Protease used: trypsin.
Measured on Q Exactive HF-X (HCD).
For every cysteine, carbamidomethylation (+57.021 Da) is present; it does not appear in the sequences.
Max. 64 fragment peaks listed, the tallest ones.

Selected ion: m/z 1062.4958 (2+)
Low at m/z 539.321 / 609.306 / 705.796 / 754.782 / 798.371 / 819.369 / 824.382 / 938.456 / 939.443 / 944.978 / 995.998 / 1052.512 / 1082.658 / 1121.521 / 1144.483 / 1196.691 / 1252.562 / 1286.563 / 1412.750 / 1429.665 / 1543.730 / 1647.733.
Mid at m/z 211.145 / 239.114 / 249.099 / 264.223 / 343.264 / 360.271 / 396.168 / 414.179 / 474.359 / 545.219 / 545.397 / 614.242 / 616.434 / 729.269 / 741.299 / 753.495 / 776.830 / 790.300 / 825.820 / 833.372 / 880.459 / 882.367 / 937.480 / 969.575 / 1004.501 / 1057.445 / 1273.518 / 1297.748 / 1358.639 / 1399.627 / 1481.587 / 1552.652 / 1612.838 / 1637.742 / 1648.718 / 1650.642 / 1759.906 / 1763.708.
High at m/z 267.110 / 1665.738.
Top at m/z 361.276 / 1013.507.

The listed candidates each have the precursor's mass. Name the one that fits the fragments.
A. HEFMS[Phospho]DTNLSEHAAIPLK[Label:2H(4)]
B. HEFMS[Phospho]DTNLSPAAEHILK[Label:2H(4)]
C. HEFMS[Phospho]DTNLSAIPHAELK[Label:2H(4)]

A: HEFMS[Phospho]DTNLSEHAAIPLK[Label:2H(4)].

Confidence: 0.99
Interpreted peaks:
211.145  internal IP
239.114  a2
249.099  b2-H2O
264.223  y2
267.110  b2
343.264  y3-H2O
361.276  y3
396.168  b3-H2O
414.179  b3
474.359  y4
545.219  b4
545.397  y5
614.242  b5-H3PO4
616.434  y6
705.796  b12-H3PO4^2+
729.269  b6-H3PO4
753.495  y7
754.782  b12^2+
776.830  b14-H3PO4^2+
790.300  b13^2+
825.820  b14^2+
833.372  b15-H3PO4^2+
880.459  y16-H3PO4^2+
882.367  b15^2+
944.978  y17-H3PO4^2+
969.575  y9
1013.507  precursor-H3PO4^2+
1057.445  b9-H3PO4
1082.658  y10
1144.483  b10-H3PO4
1196.691  y11
1273.518  b11-H3PO4
1297.748  y12
1552.652  b14-H3PO4
1612.838  y15-H3PO4
1650.642  b14
1665.738  b15-H3PO4
1759.906  y16-H3PO4
1763.708  b15